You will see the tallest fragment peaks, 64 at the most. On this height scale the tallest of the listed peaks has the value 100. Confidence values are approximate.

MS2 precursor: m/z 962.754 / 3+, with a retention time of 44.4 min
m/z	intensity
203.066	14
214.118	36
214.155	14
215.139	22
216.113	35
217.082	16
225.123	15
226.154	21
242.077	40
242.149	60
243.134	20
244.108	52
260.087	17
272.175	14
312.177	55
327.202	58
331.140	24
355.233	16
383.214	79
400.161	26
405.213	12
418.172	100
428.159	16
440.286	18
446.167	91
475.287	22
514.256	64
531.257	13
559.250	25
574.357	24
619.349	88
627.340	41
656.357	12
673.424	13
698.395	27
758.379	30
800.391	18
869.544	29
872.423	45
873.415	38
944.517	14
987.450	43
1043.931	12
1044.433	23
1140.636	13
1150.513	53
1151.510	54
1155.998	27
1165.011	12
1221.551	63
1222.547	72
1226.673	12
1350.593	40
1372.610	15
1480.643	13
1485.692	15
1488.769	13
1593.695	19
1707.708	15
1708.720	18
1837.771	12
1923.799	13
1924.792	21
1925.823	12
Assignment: DSGWIQLYSENNQ[Deamidated]EAYDNMLMAHR (confidence 35%); or DSGWIQLYSENN[Deamidated]QEAYDNMLMAHR (confidence 35%); or DSGWIQLYSEN[Deamidated]NQEAYDNMLMAHR (confidence 30%)
Measured neutral mass: 2885.240 Da
Fragment matches (best match): 203.066 b2, 214.155 IQ-CO internal, 216.113 GW-CO internal, 217.082 SE internal, 242.077 b3-H2O, 242.149 IQ internal, 244.108 GW internal, 260.087 b3, 312.177 y2, 331.140 SGW internal, 355.233 IQL internal, 383.214 y3, 405.213 QLY internal, 418.172 a4, 428.159 b4-H2O, 446.167 b4, 514.256 y4, 531.257 a5, 559.250 b5, 627.340 y5, 758.379 y6, 800.391 b7, 872.423 y7, 987.450 y8, 1043.931 y17++, 1044.433 y17++ isotope, 1150.513 y9, 1151.510 y9 isotope, 1155.998 y19-NH3++, 1221.551 y10, 1222.547 y10 isotope, 1350.593 y11, 1707.708 y14, 1708.720 y14 isotope, 1923.799 y16, 1924.792 y16 isotope

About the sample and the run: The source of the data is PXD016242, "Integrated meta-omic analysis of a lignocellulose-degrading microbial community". The sample: organism: SEM1b microbial consortium (Ruminiclostridium thermocellum, Coprothermobacter proteolyticus, Methanothermobacter thermautotrophicus and others); material: cells from culture; medium: spruce cellulose medium; time: 13 h. Protease: trypsin. How were the spectra acquired? On Q Exactive, using HCD.